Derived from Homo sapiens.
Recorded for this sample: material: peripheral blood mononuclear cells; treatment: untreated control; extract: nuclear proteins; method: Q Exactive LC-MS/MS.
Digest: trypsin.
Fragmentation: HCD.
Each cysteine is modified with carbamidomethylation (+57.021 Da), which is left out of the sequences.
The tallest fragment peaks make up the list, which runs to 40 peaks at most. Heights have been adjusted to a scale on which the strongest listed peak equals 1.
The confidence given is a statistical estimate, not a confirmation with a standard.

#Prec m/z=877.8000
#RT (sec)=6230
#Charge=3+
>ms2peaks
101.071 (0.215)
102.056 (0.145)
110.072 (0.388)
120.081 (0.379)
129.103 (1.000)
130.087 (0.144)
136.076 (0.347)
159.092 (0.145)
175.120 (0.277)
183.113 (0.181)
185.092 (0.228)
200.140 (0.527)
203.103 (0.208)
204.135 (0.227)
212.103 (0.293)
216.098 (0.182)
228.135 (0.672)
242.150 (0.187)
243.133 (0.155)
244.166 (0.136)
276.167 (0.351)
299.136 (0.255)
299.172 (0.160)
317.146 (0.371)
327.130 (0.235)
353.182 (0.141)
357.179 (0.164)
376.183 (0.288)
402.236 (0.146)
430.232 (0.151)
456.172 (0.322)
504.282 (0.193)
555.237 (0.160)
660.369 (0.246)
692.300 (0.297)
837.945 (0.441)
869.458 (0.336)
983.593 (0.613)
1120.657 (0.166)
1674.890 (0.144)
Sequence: TTNIELQGVPNDEVHPLLGVKGDGK via the M+1 peak
Conf.: fairly high, 90%
Calculated mass: 2629.3711 Da
Explained intensity: 60%
Species: Homo sapiens
Observed mass: 2630.378 Da (M+1 peak)
Order not shown by the fragments: E5-V9, P10-V14, P16-L18, G19-V20, G22-D23, G24-K25
Interpreted peaks: 101.071 [Q immonium], 102.056 [E immonium], 110.072 [H immonium], 129.103 [y1-H2O], 130.087 [y1-NH3], 185.092 [b2-H2O], 203.103 [b2], 204.135 [y2], 299.136 [b3-H2O], 299.172 [LQG internal], 317.146 [b3], 327.130 [PND internal], 357.179 [NIE internal], 376.183 [y4], 402.236 [a4], 430.232 [b4], 456.172 [PNDE internal], 504.282 [y5], 660.369 [y7], 692.300 [PNDEVH internal], 837.945 [y16++], 983.593 [y10], 1120.657 [y11], 1674.890 [y16]